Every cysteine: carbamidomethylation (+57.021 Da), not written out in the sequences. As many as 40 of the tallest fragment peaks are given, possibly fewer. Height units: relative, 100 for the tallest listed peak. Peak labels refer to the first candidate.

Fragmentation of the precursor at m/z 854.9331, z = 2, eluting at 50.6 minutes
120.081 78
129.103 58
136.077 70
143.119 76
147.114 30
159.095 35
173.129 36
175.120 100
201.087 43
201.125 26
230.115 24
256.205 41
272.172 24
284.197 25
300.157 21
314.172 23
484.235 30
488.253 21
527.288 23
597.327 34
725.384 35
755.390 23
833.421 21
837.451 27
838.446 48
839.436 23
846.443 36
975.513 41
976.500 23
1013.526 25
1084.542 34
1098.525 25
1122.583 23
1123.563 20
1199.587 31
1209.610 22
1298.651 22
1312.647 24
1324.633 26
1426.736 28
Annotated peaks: 175.120 = y1 | 725.384 = y5 | 838.446 = y6 | 975.513 = y7 | 488.253 = y7^2 | 1122.583 = y8 | 1209.610 = y9 | 1324.633 = y10 | 201.087 = b2 | 314.172 = b3 | 484.235 = b9-17^2 | 300.157 = internal LAD | 120.081 = immonium F
Candidates, best first:
* AQ[Deamidated]LADSFHLQQFFR, 98%
Mods: deamidation on Q2
Bond coverage: 9 of 13
Source protein: Spectrin alpha chain, non-erythrocytic 1 (SPTAN1, Q13813)
Position in protein: 567-580
Residues whose order the peaks leave open: A1-Q2, Q10-F13

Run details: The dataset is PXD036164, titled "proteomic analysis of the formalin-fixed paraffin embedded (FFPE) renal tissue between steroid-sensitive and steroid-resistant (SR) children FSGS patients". The sample derives from Homo sapiens. The proteins had been digested by trypsin. The fragmentation method was HCD, and the measurements were made on Q Exactive HF.